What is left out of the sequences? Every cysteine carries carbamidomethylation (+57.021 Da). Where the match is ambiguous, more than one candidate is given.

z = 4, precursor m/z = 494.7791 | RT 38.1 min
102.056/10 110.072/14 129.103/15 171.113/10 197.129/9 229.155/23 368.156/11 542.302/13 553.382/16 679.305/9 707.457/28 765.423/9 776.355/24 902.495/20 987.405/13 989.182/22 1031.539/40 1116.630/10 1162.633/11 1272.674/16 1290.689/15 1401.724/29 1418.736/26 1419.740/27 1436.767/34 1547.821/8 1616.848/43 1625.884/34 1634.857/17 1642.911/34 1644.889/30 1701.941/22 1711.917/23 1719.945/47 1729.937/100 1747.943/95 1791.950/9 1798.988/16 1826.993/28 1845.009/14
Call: EGARQKLHELQEKLSPL
Confidence: 90%
Modified residues: none | Monoisotopic mass: 1975.0851 Da | Explained intensity: 54% | Cleavages seen: 6 of 16 | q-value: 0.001 | Neutral mass: 1975.087 Da | Order not fixed by the main ion series: E1-L10, L14-S15
Ion assignments: 229.16 y2, 1162.63 b10, 1290.69 b11, 1419.74 b12, 1547.82 b13, 1747.94 b15, 1845.01 b16, 902.50 b8-H2O, 1031.54 b9-H2O, 1272.67 b11-H2O, 1401.72 b12-H2O, 1642.91 b14-H2O, 1729.94 b15-H2O, 1826.99 b16-H2O, 102.06 a1, 1719.95 a15, 110.07 H immonium

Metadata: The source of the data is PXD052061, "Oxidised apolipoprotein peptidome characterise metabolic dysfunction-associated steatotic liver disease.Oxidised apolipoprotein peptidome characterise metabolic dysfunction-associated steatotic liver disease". The sample analysed here came from Homo sapiens. Recorded for this sample: material: serum. These peptides were analyzed without prior protease digestion. The spectra were recorded on Q Exactive.